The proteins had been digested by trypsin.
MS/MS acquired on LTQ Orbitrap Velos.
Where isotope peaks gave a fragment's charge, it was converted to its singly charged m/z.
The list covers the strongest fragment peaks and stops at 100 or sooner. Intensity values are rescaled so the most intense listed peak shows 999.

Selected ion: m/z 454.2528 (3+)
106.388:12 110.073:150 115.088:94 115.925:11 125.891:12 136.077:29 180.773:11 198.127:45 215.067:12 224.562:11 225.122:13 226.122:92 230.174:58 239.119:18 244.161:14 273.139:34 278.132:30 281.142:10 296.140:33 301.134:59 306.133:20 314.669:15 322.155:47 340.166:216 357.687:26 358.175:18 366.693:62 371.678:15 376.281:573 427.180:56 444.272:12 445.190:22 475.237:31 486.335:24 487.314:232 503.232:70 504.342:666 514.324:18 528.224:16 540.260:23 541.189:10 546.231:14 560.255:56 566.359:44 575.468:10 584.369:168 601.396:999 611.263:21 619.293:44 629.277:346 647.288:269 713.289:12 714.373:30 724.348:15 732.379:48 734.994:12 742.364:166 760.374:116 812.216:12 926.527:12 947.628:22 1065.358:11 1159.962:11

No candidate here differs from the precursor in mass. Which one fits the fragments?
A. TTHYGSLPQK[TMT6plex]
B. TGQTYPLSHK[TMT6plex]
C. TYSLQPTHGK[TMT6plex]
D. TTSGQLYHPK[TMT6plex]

It is A, TTHYGSLPQK[TMT6plex]. How many b and y ions does each candidate match? 8 for A, 1 for B, 1 for C and 1 for D.

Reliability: very strong, 99%
Identified fragments:
376.28,y1
504.34,y2
601.40,y3
340.17,b3
503.23,b4
560.26,b5
647.29,b6
760.37,b7
486.34,y2-H2O
487.31,y2-NH3
244.16,y2-NH3++
584.37,y3-NH3
322.16,b3-H2O
629.28,b6-H2O
742.36,b7-H2O
475.24,a4
619.29,a6
732.38,a7
198.13,internal PQ-CO
226.12,internal PQ
239.12,internal TH
273.14,internal HY-CO
301.13,internal HY
445.19,internal HYGS
110.07,imm(H)
136.08,imm(Y)
230.17,whole tag